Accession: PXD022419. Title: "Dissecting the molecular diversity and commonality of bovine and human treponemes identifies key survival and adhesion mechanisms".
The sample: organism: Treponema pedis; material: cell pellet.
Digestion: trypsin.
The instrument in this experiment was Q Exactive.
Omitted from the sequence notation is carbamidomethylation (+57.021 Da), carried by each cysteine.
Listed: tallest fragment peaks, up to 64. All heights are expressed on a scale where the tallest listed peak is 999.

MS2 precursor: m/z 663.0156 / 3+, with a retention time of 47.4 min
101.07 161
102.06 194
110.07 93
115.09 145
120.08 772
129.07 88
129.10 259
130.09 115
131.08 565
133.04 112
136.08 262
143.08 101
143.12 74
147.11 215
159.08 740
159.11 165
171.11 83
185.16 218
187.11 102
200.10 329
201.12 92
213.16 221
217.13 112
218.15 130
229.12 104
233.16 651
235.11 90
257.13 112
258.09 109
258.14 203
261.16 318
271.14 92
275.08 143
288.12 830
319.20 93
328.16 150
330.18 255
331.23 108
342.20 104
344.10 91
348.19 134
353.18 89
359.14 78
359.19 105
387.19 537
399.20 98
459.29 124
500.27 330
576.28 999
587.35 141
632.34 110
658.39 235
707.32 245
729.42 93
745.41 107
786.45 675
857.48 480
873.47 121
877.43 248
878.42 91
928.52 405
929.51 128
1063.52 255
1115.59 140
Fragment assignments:
m/z 147.11: y1
m/z 218.15: y2
m/z 331.23: y3
m/z 459.29: y4
m/z 587.35: y5
m/z 658.39: y6
m/z 729.42: y7
m/z 786.45: y8
m/z 857.48: y9
m/z 928.52: y10
m/z 159.08: b2
m/z 288.12: b3
m/z 387.19: b4
m/z 500.27: b5
m/z 129.10: y1-H2O
m/z 130.09: y1-NH3
m/z 201.12: y2-NH3
m/z 131.08: a2
m/z 359.19: a4
m/z 200.10: internal AAG
m/z 258.14: internal SVA
m/z 271.14: internal AAQ
m/z 328.16: internal AQQ
m/z 342.20: internal EVI
m/z 399.20: internal AAQQ
m/z 101.07: imm Q
m/z 102.06: imm E
m/z 133.04: imm C(cam)
Putative peptide: SAEVIVNCSVAAGAAQQLAK
Match confidence: 99%
Runners-up: none close
Mods: only the fixed ones; Monoisotopic mass: 1986.0204 Da; Precursor error: +2.3 ppm; Explained intensity: 52%; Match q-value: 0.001; From protein: methylaspartate ammonia-lyase (TPE_1176, S6A3L3); Precursor neutral mass: 1986.025 Da